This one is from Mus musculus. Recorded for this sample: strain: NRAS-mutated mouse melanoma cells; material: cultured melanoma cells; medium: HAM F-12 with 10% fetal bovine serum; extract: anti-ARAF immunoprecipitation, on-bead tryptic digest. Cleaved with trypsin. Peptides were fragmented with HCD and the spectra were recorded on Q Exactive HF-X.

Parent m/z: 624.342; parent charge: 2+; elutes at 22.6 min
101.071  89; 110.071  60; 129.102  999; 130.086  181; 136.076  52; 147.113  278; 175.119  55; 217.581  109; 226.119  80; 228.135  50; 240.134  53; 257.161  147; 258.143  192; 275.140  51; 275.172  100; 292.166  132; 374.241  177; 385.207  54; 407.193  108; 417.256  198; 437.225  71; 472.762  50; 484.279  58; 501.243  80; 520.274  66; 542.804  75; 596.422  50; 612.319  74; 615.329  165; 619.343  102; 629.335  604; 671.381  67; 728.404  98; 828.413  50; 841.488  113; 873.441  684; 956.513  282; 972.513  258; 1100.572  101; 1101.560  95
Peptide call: YKDLVPDNRK (confident, 99%)
Bond coverage: 7 of 9
Protein: RNA transcription, translation and transport factor protein (RTRAF, Q9CQE8)
Residues: 99-108
Species: Mus musculus
Residues whose order the peaks leave open: P6-D7, N8-R9
Fragment ions: y1-H2O+ at 129.102, y1-NH3+ at 130.086, imm Y at 136.076, y1+ at 147.113, b2-NH3+ at 275.140, b2+ at 292.166, b3+ at 407.193, y3+ at 417.256, b4+ at 520.274, y9++ at 542.804, precursor-H2O++ at 615.329, b5+ at 619.343, y5+ at 629.335, y6+ at 728.404, y7+ at 841.488, y8+ at 956.513, b9+ at 1101.560